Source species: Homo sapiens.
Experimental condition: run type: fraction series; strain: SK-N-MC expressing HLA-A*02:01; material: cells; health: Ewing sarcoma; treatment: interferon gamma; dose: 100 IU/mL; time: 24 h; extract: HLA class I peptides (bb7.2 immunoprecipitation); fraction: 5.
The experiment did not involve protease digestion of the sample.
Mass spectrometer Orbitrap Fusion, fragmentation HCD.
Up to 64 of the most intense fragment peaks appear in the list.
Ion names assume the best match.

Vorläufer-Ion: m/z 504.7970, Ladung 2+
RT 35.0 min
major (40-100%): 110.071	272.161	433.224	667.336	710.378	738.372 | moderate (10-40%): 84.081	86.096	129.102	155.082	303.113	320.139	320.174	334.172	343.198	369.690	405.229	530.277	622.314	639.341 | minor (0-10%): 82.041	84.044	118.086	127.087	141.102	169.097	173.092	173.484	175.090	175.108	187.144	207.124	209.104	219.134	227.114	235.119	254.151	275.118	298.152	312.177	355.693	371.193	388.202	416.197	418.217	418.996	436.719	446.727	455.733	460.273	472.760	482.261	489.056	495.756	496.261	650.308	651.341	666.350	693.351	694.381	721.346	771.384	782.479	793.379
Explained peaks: imm(E-18) = 84.044; imm(K-17) = 84.081; imm(L/I) = 86.096; imm(H) = 110.071; y2-18 = 209.104; y2 = 227.114; y3 = 298.152; y6^2+ = 320.174; b8^2+ = 460.273; b4-17 = 482.261; y6 = 639.341; b7 = 782.479
What it could be:
1. KLQEIVAHA (prob. 85%)
Modified residues: none
Chemical formula: C45H77N13O13
Theoretical neutral mass: 1007.5764 Da
Mass error: +3.0 ppm
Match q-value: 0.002
Protein: Katanin p80 WD40 repeat-containing subunit B1 (KATNB1, Q9BVA0)
Protein's organism: Homo sapiens